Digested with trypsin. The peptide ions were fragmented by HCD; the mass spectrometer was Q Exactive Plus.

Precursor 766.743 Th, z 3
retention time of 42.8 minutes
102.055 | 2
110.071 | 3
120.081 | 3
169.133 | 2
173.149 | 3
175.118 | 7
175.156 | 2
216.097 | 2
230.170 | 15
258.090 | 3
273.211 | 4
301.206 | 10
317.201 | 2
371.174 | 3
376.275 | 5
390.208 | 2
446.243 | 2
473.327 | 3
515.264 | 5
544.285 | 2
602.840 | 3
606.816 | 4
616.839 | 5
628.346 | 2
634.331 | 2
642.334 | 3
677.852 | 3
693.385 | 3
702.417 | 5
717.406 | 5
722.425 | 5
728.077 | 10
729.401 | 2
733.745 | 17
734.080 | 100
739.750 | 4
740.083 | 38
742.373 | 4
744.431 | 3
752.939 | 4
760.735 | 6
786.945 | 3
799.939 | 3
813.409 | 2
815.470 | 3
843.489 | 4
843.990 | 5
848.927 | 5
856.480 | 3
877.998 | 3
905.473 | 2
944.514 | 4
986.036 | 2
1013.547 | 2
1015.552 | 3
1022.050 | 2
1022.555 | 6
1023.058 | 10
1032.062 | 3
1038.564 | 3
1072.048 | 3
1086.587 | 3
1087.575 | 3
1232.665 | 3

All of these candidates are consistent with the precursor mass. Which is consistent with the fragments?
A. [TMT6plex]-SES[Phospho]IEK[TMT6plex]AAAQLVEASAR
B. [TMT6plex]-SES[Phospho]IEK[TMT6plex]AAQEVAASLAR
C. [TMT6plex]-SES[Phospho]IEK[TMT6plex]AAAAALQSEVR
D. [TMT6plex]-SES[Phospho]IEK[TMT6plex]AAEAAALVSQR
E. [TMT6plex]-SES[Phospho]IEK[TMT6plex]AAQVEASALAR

Candidate D. Count of matched b and y ions: 12 for A, 12 for B, 12 for C, 19 for D and 12 for E.

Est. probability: 99%
Fragment annotation:
immonium E 102.055
y1 175.118
int. SQ 216.097
whole tag 230.170
b1 317.201
y3 390.208
b2 446.243
b3-98 515.264
b6^2+ 606.816
b4-98 628.346
b7^2+ 642.334
b8^2+ 677.852
b9-98^2+ 693.385
y12^2+ 722.425
p-98^3+ 734.080
b9^2+ 742.373
y7 744.431
p-18^3+ 760.735
y13^2+ 786.945
b12-98^2+ 799.939
b11^2+ 813.409
y8 815.470
y14^2+ 843.489
y14^2+ M+1 843.990
b12^2+ 848.927
b13-98^2+ 856.480
y15-98^2+ 877.998
b13^2+ 905.473
y9 944.514
y10 1015.552
y11 1086.587